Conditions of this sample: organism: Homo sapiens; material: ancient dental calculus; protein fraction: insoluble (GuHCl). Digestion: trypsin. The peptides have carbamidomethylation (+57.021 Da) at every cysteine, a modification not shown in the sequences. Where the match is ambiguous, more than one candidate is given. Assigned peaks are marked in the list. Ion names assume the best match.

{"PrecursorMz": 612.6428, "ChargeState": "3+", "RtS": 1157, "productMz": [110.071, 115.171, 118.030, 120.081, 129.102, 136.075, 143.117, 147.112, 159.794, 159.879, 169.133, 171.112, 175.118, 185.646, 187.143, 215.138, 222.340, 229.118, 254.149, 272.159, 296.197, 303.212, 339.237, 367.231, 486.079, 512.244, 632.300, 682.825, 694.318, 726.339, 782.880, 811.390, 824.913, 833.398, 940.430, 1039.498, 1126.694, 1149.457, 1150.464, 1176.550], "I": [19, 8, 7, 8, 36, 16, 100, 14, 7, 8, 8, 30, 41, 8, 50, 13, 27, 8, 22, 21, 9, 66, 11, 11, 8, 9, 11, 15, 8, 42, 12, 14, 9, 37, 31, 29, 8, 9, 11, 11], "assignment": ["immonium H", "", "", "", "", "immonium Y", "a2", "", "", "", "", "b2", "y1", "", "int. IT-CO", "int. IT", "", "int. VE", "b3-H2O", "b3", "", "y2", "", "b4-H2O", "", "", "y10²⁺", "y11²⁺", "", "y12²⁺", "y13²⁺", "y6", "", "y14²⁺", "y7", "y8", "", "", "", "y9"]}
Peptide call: GITISTSHVEYETDKR (99%)
Calculated monoisotopic mass: 1834.9061 Da
Precursor mass error: +0.3 ppm
Explained intensity: 74%
Observed mass: 1834.907 Da
Residues the ladder does not order: G1-I2, Y11-D14